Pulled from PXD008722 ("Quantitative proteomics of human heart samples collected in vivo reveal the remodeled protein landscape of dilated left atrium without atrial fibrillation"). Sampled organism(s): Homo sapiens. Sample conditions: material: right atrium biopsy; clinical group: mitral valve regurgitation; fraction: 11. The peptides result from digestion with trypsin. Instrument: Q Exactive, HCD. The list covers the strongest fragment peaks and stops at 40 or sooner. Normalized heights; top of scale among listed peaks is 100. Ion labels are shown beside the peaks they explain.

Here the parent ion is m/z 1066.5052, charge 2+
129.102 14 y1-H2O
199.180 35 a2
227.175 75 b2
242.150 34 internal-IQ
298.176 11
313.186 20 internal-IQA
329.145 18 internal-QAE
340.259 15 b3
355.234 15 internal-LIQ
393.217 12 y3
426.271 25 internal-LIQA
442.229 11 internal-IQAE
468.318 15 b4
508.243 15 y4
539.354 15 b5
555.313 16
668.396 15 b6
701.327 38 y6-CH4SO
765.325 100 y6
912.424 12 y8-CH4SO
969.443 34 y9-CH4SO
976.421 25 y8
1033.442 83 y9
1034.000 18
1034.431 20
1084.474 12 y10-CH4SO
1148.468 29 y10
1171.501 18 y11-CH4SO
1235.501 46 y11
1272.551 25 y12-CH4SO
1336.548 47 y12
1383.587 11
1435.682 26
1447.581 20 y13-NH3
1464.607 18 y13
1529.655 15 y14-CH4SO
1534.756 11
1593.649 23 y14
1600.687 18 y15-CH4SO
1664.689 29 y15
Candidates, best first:
#1 LLIQAEQTSDGPNPC(+57.02)DM(+15.99)VK (99%)
Formula: C88H146N24O33S2
Precursor mass error: +1.5 ppm
Matched intensity: 89%
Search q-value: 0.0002
From protein: Voltage-dependent calcium channel subunit alpha-2/delta-1 (CACNA2D1, P54289)
Residues: 1030-1048
Observed mass: 2130.996 Da